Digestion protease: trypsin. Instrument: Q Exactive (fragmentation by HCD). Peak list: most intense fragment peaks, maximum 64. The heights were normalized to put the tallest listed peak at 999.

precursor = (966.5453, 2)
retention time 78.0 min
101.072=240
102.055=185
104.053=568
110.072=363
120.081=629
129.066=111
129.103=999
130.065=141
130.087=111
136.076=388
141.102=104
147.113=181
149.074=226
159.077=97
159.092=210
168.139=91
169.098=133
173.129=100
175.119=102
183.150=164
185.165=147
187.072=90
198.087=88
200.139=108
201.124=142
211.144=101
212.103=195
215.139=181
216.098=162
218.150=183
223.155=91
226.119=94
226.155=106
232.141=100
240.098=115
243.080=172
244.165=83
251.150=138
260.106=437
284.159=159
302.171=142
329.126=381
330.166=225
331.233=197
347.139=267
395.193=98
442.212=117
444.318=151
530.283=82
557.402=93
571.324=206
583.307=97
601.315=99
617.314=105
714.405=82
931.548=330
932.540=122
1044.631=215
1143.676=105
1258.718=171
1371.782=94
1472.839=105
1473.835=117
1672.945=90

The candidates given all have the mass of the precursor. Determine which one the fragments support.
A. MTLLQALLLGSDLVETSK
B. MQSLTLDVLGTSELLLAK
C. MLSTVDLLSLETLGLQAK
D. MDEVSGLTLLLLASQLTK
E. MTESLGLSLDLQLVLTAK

Answer: B, MQSLTLDVLGTSELLLAK. A count of matched b and y ions gives 2 for A, 11 for B, 2 for C, 1 for D and 2 for E.

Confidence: 99%
Identified fragments: 129.103 = y1-H2O+, 104.053 = imm. M, 260.106 = b2+, 329.126 = b3-H2O+, 931.548 = y9+, 347.139 = b3+, 101.072 = imm. Q, 330.166 = TLD internal, 1044.631 = y10+, 331.233 = y3+, 102.055 = imm. E, 218.150 = y2+, 147.113 = y1+, 243.080 = b2-NH3+, 1258.718 = y12+, 284.159 = SLT-H2O internal, 444.318 = y4+, 201.124 = y2-NH3+, 302.171 = SLT internal, 1473.835 = y14+ isotope, 442.212 = b4-H2O+, 130.087 = y1-NH3+, 200.139 = y2-H2O+, 1472.839 = y14+, 557.402 = y5+